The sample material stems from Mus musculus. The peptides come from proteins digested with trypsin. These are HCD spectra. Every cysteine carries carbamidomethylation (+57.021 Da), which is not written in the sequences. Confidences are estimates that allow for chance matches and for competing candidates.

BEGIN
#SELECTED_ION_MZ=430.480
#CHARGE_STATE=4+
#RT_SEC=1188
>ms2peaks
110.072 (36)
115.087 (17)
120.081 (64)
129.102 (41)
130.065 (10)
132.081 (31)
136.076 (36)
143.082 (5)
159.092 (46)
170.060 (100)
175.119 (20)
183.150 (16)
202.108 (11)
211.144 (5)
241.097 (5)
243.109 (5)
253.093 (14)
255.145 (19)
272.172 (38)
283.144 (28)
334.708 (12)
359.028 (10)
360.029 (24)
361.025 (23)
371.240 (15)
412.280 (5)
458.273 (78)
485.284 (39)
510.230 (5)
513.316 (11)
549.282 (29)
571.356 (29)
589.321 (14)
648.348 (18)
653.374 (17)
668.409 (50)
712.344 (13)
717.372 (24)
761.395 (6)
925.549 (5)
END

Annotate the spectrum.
{"y1+ +R": 175.119, "y2+ +P": 272.172, "y3+ +V": 371.240, "y4+ +S": 458.273, "y5+ +L": 571.356, "y6+ +P": 668.409, "y6++": 334.708, "y8+ +EK": 925.549, "y10++ +HD": 589.321, "y2-NH3+": 255.145, "int. ANG": 243.109, "int. HDEK": 510.230, "imm. H": 110.072, "imm. W": 159.092}

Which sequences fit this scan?
WANGLHDEKPLSVPR
Match confidence: secure, 99%

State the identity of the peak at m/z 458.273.
What appears at m/z 458.273 is y4+, namely the last 4 residues (SVPR), charge 1+.